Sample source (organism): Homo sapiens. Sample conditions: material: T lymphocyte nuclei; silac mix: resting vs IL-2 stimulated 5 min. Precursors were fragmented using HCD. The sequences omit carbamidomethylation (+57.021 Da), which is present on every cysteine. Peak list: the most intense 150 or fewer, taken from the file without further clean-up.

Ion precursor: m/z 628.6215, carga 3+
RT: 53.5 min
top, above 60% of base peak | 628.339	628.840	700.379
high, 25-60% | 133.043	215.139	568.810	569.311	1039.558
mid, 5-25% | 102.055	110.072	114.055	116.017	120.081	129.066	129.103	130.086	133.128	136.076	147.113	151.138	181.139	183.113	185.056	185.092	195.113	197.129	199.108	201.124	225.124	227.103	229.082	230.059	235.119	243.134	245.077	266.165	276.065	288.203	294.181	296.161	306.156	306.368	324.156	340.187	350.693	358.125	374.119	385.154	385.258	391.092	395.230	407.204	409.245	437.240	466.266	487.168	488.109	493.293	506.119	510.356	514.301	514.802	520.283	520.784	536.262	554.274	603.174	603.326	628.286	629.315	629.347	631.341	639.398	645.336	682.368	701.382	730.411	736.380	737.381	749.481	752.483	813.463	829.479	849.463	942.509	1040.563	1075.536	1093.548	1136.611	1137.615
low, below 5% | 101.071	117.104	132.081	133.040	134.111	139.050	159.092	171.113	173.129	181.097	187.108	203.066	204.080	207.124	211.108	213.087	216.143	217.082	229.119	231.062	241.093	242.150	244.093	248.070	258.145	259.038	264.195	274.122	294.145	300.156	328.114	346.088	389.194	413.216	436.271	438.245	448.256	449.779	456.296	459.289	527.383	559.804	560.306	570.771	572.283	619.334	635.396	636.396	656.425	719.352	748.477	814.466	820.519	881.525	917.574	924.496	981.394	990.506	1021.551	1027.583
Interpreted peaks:
mz,ion
147.113,y1
294.181,y2
395.230,y3
466.266,y4
603.326,y5
700.379,y6
350.693,y6++
813.463,y7
942.509,y8
1039.558,y9
520.283,y9++
1136.611,y10
568.810,y10++
243.134,b2
129.103,y1-H2O
130.086,y1-NH3
448.256,y4-H2O
682.368,y6-H2O
924.496,y8-H2O
1021.551,y9-H2O
559.804,y10-H2O++
225.124,b2-H2O
385.154,b3-H2O
102.055,a1
215.139,a2
185.092,int. DP-CO
195.113,int. PP
199.108,int. PE-CO
203.066,int. DD-CO
207.124,int. PH-CO
213.087,int. DP
227.103,int. PE
231.062,int. DD
235.119,int. PH
248.070,int. CD-CO
274.122,int. LC
276.065,int. CD
306.156,int. PHA
324.156,int. PPE
328.114,int. DDP
340.187,int. PEI
346.088,int. DDD
391.092,int. CDD
407.204,int. PHAT
437.240,int. PPEI
506.119,int. CDDD
554.274,int. PHATF
645.336,int. PEIPHA
110.072,H immonium
120.081,F immonium
133.043,C(cam) immonium
216.143,a2 iso1
438.245,int. PPEI iso1
520.784,y9++ iso1
560.306,y10-H2O++ iso1
569.311,y10++ iso1
701.382,y6 iso1
814.466,y7 iso1
1040.563,y9 iso1
1137.615,y10 iso1
Best hit: ELCDDDPPEIPHATFK, probability 0.99
Modifications: only the fixed ones; Monoisotopic mass: 1882.8407 Da; Precursor error: +1.0 ppm; Cleavages seen: 11 of 15; From protein: Interleukin-2 receptor subunit alpha (IL2RA, P01589); Protein positions: 22-37; Species: Homo sapiens; Observed mass: 1882.843 Da; Stretches of unproven order: E1-L2, C3-D6